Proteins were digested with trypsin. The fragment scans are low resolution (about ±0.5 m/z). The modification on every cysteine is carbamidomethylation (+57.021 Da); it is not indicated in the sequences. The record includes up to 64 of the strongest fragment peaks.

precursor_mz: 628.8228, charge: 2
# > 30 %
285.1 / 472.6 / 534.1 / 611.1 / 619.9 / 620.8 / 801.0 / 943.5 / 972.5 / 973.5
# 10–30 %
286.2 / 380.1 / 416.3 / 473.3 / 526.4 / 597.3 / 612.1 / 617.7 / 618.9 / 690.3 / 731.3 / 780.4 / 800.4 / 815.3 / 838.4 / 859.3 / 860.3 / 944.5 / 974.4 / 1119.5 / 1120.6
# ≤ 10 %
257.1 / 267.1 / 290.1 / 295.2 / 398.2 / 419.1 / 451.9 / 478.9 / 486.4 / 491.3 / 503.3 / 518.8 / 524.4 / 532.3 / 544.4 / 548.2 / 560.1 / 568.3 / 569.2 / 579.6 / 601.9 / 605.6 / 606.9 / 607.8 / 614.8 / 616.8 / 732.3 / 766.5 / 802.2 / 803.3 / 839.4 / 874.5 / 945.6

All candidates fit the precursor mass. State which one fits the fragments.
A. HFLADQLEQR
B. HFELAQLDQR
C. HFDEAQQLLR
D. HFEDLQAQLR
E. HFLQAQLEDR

E, i.e. HFLQAQLEDR. Matched b and y ions: 7 for A, 6 for B, 5 for C, 6 for D and 14 for E.

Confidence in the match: 0.99
Matched peaks:
a2: 257.1
b2-H2O: 267.1
b2: 285.1
y2: 290.1
b3-H2O: 380.1
b3: 398.2
y3: 419.1
b4: 526.4
y4: 532.3
b5: 597.3
parent-H2O^2+: 619.9
y6: 731.3
y6 13C: 732.3
b7: 838.4
b7 13C: 839.4
y7: 859.3
y7 13C: 860.3
y8: 972.5
y8 13C: 973.5
y9: 1119.5